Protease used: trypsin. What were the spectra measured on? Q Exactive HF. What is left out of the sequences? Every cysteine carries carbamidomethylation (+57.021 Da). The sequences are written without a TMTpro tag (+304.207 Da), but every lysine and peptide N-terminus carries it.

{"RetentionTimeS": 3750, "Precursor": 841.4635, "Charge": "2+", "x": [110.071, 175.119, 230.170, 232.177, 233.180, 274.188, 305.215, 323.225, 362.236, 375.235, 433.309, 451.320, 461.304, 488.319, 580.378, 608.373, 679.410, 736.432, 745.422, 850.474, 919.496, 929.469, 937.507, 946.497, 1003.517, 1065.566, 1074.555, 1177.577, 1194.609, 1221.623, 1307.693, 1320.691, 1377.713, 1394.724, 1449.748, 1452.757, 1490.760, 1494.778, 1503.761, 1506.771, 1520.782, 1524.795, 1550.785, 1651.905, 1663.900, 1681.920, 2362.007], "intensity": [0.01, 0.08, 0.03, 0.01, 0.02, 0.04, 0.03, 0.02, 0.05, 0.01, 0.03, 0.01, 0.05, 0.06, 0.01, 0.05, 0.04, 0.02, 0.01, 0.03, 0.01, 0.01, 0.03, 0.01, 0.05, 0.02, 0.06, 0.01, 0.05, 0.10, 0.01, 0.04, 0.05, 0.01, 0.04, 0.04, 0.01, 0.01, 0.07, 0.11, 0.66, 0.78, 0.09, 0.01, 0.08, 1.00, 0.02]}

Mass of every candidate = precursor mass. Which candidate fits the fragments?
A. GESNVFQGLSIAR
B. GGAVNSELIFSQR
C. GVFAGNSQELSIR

C, i.e. GVFAGNSQELSIR. Matching b and y ions: 3 for A, 4 for B and 20 for C.

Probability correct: 99%
Peaks accounted for:
- y1, 175.119
- y3, 375.235
- y4, 488.319
- y6, 745.422
- y8, 946.497
- y9, 1003.517
- y10, 1074.555
- y11, 1221.623
- y12, 1320.691
- b1, 362.236
- b2, 461.304
- b3, 608.373
- b4, 679.410
- b5, 736.432
- b6, 850.474
- b7, 937.507
- b8, 1065.566
- b9, 1194.609
- b10, 1307.693
- b11, 1394.724
- y8-NH3, 929.469
- b7-H2O, 919.496
- b9-NH3, 1177.577
- a2, 433.309
- a3, 580.378
- p, 1681.920
- whole tag, 305.215